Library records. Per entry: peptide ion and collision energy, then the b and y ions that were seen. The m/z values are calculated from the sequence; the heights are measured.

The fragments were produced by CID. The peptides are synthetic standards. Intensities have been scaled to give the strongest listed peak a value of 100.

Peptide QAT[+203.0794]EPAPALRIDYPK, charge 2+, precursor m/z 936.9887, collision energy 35
407.229 100 y3+
488.285 1 y8++
504.230 2 b3+
522.256 6 y4+
536.811 4 y9++
620.856 27 y11++
633.273 2 b4+
635.340 4 y5+
685.377 3 y12++
733.878 17 b12++
791.441 6 y6+
801.362 2 b6+
815.410 2 b13++
837.441 21 y13++
863.936 5 b14++
872.959 12 y14++
898.415 1 b7+
904.525 5 y7+
1072.615 27 y9+
1143.652 2 y10+
1238.638 3 b10+
1240.705 48 y11+
1351.722 4 b11+
1369.747 4 y12+
1466.749 57 b12+
1629.812 19 b13+
1673.875 1 y13+

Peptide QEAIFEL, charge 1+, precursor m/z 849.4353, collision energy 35
258.108 4 b2+
261.145 4 y2+
329.146 25 b3+
408.213 18 y3+
442.230 46 b4+
521.297 9 y4+
589.298 47 b5+
592.334 13 y5+
718.341 100 b6+

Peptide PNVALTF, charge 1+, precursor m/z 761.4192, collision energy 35
267.134 2 y2+
311.171 33 b3+
382.208 40 b4+
451.255 2 y4+
495.293 85 b5+
550.324 9 y5+
596.340 100 b6+
664.366 1 y6+

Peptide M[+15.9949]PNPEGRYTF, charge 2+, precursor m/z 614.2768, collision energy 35
245.095 22 b2+
267.134 9 y2+
359.138 19 b3+
399.682 1 b7++
430.197 1 y3+
435.211 25 y7++
481.213 4 b8++
492.233 30 y8++
531.737 38 b9++
540.759 13 y9++
585.234 7 b5+
586.298 6 y4+
643.320 33 y5+
772.362 7 y6+
798.356 3 b7+
869.415 100 y7+
961.420 6 b8+
983.458 22 y8+
1062.467 3 b9+
1080.511 6 y9+

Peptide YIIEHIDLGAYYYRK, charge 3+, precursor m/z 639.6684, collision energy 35
277.155 6 b2+
396.706 3 y5++
432.224 2 y6++
460.735 3 y7++
466.277 4 y3+
517.277 11 y8++
519.281 1 b4+
527.782 1 b9++
574.790 2 y9++
629.341 7 y4+
631.332 10 y10++
656.340 1 b5+
699.862 21 y11++
764.383 25 y12++
769.424 2 b6+
792.404 6 y5+
820.925 100 y13++
863.441 1 y6+
877.467 5 y14++
884.451 6 b7+
885.946 3 b14++
920.462 3 y7+
997.535 1 b8+
1033.547 3 y8+
1054.557 1 b9+
1125.594 3 b10+
1148.573 1 y9+